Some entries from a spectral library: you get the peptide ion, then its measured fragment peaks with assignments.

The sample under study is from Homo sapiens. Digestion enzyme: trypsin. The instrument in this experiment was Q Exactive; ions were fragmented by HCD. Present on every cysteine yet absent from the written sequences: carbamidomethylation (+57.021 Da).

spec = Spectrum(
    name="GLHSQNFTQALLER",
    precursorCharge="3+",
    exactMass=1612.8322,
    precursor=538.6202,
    peaks=[(183.113, 10.7), (185.164, 9.3), (186.090, 10.6), (186.124, 10.2), (193.501, 8.3), (198.123, 8.9), (198.143, 9.8), (200.103, 9.5), (201.937, 9.3), (213.086, 19.9), (214.122, 9.1), (223.064, 15.3), (225.098, 15.8), (246.155, 18.4), (251.150, 12.3), (280.869, 13.0), (287.134, 9.8, "y2-NH3"), (288.134, 20.9), (299.064, 53.5), (300.062, 39.6), (301.060, 80.9), (304.163, 19.6, "y2"), (308.172, 11.6, "b3"), (313.114, 9.4), (333.190, 21.6), (340.176, 12.4), (361.667, 30.9), (377.145, 11.0), (405.849, 14.5), (417.037, 31.2), (417.247, 50.7, "y3"), (423.231, 12.2), (446.274, 17.9), (460.776, 44.4), (478.785, 62.1), (502.139, 12.4), (502.804, 12.3), (516.530, 12.5), (526.287, 11.2), (530.332, 60.3, "y4"), (560.278, 23.8), (589.282, 17.8), (601.368, 100.0, "y5"), (637.305, 28.1, "b6"), (659.353, 19.7), (712.407, 33.3, "y6-NH3"), (729.428, 46.0, "y6"), (784.375, 18.5, "b7"), (830.469, 15.9, "y7"), (1123.083, 13.5)]
)
ID confidence: 99%